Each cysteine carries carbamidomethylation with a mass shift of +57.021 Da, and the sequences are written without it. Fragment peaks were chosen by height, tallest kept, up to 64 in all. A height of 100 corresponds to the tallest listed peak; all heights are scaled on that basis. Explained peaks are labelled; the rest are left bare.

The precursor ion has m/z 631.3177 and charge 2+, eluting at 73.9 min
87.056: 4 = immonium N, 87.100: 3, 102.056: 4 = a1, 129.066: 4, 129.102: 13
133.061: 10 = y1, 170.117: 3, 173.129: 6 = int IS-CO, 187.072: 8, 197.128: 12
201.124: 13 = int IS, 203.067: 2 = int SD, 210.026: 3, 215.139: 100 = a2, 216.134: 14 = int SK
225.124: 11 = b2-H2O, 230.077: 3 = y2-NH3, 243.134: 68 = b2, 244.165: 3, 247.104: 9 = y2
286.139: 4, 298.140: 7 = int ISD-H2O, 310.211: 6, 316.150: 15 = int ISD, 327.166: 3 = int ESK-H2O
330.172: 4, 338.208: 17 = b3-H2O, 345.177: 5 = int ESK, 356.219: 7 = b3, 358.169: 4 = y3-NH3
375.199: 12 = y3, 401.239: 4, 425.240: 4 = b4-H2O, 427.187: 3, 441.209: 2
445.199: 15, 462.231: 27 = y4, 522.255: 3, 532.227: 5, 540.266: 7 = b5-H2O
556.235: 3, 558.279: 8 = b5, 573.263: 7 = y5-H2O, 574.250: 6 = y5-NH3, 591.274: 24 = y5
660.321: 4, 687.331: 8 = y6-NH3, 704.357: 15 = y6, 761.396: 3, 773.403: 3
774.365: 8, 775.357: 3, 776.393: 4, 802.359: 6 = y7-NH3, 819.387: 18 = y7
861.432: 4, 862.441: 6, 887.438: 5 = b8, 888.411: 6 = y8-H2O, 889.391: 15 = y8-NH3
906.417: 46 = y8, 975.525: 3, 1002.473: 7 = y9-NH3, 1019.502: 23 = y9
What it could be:
* EIISDIESKNN - 99%
Calculated mass: 1260.6198 Da | Bonds covered: 9 of 10 | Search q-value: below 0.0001 | Order not shown by the fragments: E1-I2

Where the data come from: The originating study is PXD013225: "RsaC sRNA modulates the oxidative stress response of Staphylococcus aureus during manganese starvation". Sample origin: Staphylococcus aureus. enzyme=trypsin.